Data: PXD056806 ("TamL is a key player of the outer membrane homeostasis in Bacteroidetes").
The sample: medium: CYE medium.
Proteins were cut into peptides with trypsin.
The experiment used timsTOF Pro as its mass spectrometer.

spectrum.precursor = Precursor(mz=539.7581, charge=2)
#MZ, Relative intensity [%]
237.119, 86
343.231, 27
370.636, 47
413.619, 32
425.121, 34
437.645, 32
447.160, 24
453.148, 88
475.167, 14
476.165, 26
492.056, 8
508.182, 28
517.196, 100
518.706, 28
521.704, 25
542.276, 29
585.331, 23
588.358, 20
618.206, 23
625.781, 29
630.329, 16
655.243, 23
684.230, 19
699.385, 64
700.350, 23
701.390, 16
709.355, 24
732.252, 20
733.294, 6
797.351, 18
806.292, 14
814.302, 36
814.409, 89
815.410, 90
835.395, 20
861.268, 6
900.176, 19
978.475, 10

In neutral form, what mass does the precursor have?
The value is 1077.502 Da, the product of (m/z − 1.00728) and 2.

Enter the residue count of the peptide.
Its length is 9 residues.

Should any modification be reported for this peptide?
No.

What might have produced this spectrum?
TYDNQNPVK
Estimated confidence: very likely

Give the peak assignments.
815.410 y7 13C | 814.409 y7 | 237.119 a2 | 699.385 y6 | 343.231 y3 | 585.331 y5

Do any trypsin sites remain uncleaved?
Missed sites: 0.

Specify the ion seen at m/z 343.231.
The peak at m/z 343.231 is y3: the last 3 residues (PVK), charge 1+.

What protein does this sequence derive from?
Lipoprotein (SAMN05444388_102637, A0A1M5JPG0), residues 66 to 74.

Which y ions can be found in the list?
y3, y5, y6 and y7.